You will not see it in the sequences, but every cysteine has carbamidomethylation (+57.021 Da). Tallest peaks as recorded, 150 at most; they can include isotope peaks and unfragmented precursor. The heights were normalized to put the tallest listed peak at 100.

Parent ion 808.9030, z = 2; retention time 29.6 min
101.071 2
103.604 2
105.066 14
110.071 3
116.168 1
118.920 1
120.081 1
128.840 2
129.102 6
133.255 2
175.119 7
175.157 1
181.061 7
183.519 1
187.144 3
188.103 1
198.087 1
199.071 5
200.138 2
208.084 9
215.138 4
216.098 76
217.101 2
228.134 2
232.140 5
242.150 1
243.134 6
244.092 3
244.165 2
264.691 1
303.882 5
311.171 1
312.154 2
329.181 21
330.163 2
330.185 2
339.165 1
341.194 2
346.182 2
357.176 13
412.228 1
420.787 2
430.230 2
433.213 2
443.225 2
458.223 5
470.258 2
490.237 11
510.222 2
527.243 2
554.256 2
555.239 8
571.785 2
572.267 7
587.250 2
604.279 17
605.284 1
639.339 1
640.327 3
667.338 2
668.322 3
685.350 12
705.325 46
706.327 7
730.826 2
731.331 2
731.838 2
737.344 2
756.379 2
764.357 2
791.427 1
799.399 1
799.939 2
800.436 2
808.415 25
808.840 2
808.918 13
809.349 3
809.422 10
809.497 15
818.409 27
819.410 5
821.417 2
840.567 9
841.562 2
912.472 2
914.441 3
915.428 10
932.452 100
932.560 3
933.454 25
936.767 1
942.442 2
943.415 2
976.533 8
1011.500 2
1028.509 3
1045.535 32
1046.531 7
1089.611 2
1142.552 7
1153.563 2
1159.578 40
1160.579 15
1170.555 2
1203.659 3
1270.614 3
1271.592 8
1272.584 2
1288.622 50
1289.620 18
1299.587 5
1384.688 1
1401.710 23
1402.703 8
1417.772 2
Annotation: 175.119 -> y(1) +R; 232.140 -> y(2) +G; 346.182 -> y(3) +N; 433.213 -> y(4) +S; 490.237 -> y(5) +G; 604.279 -> y(6) +N; 705.325 -> y(7) +T; 818.409 -> y(8) +L; 932.452 -> y(9) +N; 1045.535 -> y(10) +I; 1159.578 -> y(11) +N; 1288.622 -> y(12) +E; 1401.710 -> y(13) +I; 216.098 -> b(2) +SQ; 329.181 -> b(3) +I; 458.223 -> b(4) +E; 572.267 -> b(5) +N; 685.350 -> b(6) +I; 799.399 -> b(7) +N; 912.472 -> b(8) +L; 587.250 -> y(6)-NH3; 914.441 -> y(9)-H2O; 915.428 -> y(9)-NH3; 1028.509 -> y(10)-NH3; 1142.552 -> y(11)-NH3; 571.785 -> y(11)-NH3++; 1270.614 -> y(12)-H2O; 1271.592 -> y(12)-NH3; 1384.688 -> y(13)-NH3; 756.379 -> y(14)-H2O++; 198.087 -> b(2)-H2O; 199.071 -> b(2)-NH3; 311.171 -> b(3)-H2O; 312.154 -> b(3)-NH3; 554.256 -> b(5)-H2O; 555.239 -> b(5)-NH3; 667.338 -> b(6)-H2O; 668.322 -> b(6)-NH3; 188.103 -> a(2); 430.230 -> a(4); 187.144 -> LT-CO internal; 200.138 -> NI-CO internal; 215.138 -> LT internal; 228.134 -> NI internal; 242.150 -> QI internal; 243.134 -> IE internal; 244.092 -> EN internal; 339.165 -> IEN-H2O internal; 357.176 -> IEN internal; 443.225 -> NLTN internal; 470.258 -> IENI internal; 101.071 -> immonium Q; 217.101 -> b(2) M+1; 330.185 -> b(3) M+1; 605.284 -> y(6) M+1; 706.327 -> y(7) M+1; 819.410 -> y(8) M+1; 933.454 -> y(9) M+1; 1046.531 -> y(10) M+1; 1160.579 -> y(11) M+1; 1272.584 -> y(12)-NH3 M+1; 1289.620 -> y(12) M+1; 1402.703 -> y(13) M+1
Proposed peptide: SQIENINLTNGSNGR 99%
Calculated mass: 1615.7914 Da | Precursor mass error: +0.0 ppm | Matched intensity: 77% | Backbone bonds with an ion: 13 of 14 | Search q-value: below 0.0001 | Species: Homo sapiens | Residues whose order the peaks leave open: S1-Q2

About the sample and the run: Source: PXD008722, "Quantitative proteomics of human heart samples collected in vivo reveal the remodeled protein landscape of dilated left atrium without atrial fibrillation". The biological source of the sample is Homo sapiens. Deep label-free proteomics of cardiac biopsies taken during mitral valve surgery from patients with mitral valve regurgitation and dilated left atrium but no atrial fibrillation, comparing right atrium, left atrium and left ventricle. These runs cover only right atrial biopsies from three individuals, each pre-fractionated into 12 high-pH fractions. Sample conditions: material: right atrium biopsy; clinical group: mitral valve regurgitation; fraction: 5. Proteins were cut into peptides with trypsin. Fragmentation was carried out by HCD, with Q Exactive as the instrument.